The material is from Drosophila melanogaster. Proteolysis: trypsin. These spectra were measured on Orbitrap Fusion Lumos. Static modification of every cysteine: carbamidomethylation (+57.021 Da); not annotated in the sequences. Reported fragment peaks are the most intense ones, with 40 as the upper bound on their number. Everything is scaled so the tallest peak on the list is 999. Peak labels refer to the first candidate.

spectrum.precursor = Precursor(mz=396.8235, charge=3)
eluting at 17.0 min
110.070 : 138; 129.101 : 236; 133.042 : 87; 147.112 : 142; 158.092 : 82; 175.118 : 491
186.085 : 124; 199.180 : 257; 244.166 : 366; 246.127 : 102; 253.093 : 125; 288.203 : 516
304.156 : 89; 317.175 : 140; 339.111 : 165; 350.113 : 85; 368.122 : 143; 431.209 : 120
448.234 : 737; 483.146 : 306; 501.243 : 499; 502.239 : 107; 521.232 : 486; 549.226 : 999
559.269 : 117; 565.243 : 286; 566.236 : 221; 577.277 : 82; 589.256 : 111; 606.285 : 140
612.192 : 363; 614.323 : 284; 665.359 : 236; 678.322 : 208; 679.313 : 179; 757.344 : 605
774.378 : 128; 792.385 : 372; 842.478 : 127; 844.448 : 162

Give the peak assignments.
175.118 (y1) | 288.203 (y2) | 448.234 (y3) | 577.277 (y4) | 368.122 (b3) | 483.146 (b4) | 612.192 (b5) | 158.092 (y1-NH3) | 431.209 (y3-NH3) | 559.269 (y4-H2O) | 350.113 (b3-H2O) | 110.070 (imm H) | 133.042 (imm C(cam))

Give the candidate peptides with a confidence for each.
DDHDEECLR, 98%

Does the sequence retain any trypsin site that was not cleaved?
No site was missed.

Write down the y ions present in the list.
y1, y2, y3 and y4.

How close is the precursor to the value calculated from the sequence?
The calculated value is m/z 396.8244, and the resulting error is -2.2 ppm.